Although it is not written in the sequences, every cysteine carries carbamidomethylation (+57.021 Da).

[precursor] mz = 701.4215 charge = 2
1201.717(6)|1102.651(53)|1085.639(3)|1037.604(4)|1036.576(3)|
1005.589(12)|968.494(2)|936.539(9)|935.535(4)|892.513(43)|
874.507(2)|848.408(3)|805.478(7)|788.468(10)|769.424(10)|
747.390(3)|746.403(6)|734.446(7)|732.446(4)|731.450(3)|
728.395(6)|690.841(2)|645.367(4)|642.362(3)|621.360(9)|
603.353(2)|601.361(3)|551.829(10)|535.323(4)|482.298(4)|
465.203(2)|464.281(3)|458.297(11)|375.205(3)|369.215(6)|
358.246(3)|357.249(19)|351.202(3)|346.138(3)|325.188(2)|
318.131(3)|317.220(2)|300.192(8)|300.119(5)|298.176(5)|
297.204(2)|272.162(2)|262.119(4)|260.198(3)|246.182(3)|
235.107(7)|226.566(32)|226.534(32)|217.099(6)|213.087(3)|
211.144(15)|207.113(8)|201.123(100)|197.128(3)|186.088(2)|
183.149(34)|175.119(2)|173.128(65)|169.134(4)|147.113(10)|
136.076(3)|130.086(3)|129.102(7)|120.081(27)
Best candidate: TVVPISALYTPLK (confidence 0.99)
Molecular formula: C67H112N14O18; Calculated mass: 1400.8279 Da; Matched intensity: 66%; Cleavages seen: 11 of 12; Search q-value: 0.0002
Assigned peaks: y1 147.113, y2 260.198, y3 357.249, y4 458.297, y5 621.360, y6 734.446, y7 805.478, y8 892.513, y9 1005.589, y10 1102.651, y10++ 551.829, y11 1201.717, y11++ 601.361, b2 201.123, b3 300.192, y1-H2O 129.102, y1-NH3 130.086, y5-H2O 603.353, y8-H2O 874.507, a2 173.128, int VP-CO 169.134, int PI-CO 183.149, int VP 197.128, int PI 211.144, int ISA 272.162, int PIS 298.176, int PISA 369.215, int PISAL 482.298, Y immonium 136.076
Likely also present: FSETFGPVAFAVK (2+, m/z 700.37): b2 235.107, y2 246.182, y3 317.220, y5 535.323, y8 788.468, y9 935.535, y10 1036.576

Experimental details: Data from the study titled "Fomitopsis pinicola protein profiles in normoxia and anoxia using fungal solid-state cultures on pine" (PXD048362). Taxonomy: Fomitopsis pinicola. Protease for the digest: trypsin. Instrument used: Orbitrap Exploris 480.